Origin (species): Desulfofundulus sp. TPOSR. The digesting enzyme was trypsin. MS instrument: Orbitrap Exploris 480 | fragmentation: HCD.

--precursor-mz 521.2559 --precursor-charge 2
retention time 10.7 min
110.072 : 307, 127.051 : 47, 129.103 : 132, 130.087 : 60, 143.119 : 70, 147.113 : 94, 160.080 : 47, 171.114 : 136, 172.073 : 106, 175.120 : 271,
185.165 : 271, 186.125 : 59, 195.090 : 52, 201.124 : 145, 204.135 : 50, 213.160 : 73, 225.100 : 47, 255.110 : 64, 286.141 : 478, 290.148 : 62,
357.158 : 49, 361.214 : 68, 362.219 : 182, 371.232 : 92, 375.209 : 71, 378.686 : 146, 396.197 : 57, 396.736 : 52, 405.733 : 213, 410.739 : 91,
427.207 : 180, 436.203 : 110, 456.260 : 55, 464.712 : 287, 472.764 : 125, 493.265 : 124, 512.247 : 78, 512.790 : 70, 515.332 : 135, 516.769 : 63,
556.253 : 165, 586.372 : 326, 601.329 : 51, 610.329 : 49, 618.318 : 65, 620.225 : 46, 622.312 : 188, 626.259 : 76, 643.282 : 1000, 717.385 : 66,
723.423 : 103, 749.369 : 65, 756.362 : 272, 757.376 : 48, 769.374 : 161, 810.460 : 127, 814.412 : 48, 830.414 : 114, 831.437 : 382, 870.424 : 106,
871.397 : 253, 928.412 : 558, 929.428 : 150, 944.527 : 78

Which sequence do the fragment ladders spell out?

The neutral mass calculated from the precursor m/z 521.2559 and charge 2+ is 1040.497 Da.

From the C-terminus, the y series, with water plus one proton (19.018) as its origin:
y1 175.120: +156.102 = R
y2 290.148: +115.028 = D
y3 427.207: +137.059 = H
y4 556.253: +129.046 = E
y5 643.282: +87.029 = S
y6 756.362: +113.080 = L/I
y7 871.397: +115.035 = D
y8 928.412: +57.015 = G
Mass difference, last y ion to MH+: 113.09 = L/I

Here is the b series, read from the N-terminus and starting from a proton (1.007):
b2 171.114: +170.107 = possibly A + V, or G + L/I (order not shown)
b3 286.141: +115.027 = D

So the match is LGDISEHDR, and its mass works out to 1040.489 Da. The mass differences alone cannot distinguish L from I.

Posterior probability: 0.99
Fragment assignments:
  110.07 imm(H)
  143.12 a2
  171.11 b2
  175.12 y1
  201.12 IS internal
  286.14 b3
  290.15 y2
  378.69 y6^2+
  427.21 y3
  436.20 y7^2+
  464.71 y8^2+
  512.25 precursor-H2O^2+
  556.25 y4
  626.26 y5-NH3
  643.28 y5
  756.36 y6
  871.40 y7
  928.41 y8